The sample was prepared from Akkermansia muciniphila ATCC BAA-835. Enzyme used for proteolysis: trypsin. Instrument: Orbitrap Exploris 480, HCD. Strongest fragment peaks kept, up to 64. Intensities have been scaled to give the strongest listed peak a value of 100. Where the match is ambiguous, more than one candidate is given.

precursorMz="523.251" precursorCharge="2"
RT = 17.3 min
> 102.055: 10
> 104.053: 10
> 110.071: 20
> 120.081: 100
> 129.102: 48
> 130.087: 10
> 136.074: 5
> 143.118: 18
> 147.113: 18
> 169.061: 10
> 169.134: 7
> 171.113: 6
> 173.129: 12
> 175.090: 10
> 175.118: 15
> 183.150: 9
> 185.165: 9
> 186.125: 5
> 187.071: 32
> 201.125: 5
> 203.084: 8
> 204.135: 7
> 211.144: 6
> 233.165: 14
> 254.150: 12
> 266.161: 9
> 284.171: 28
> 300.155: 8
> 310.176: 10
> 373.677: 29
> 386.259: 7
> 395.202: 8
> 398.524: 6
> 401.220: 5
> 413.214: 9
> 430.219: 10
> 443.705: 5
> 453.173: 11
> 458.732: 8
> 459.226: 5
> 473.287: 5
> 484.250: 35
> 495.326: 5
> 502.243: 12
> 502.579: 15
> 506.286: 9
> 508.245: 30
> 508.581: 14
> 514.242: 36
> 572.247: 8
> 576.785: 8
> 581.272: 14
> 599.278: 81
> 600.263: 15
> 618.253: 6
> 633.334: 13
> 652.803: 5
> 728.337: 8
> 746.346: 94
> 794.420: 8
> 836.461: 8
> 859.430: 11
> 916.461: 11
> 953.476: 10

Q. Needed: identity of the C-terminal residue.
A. Lysine, written K.

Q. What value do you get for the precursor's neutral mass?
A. The value is 1044.487 Da, the product of (m/z − 1.00728) and 2.

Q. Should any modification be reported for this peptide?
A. The answer is no.

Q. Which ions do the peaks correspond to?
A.
y1+ +K: 147.113
y2+ +H: 284.171
y3+ +E: 413.214
y4+ +A: 484.250
y5+ +D: 599.278
y6+ +F: 746.346
y6++: 373.677
y7+ +L: 859.430
y7++: 430.219
y8++ +G: 458.732
b2+ +EG: 187.071
b3+ +L: 300.155
y1-H2O+: 129.102
y1-NH3+: 130.087
y2-H2O+: 266.161
y3-H2O+: 395.202
y5-H2O+: 581.272
y6-H2O+: 728.337
b2-H2O+: 169.061
a1+: 102.055
prec-H2O++: 514.242
internal GL-CO: 143.118
internal GL: 171.113
internal DAEH: 453.173
imm. H: 110.071
imm. F: 120.081

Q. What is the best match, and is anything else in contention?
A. EGLFDAEHK
Confidence: 0.99
Alternative assignments: none found

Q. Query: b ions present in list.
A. b2 and b3.

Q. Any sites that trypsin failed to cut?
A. No missed cleavages.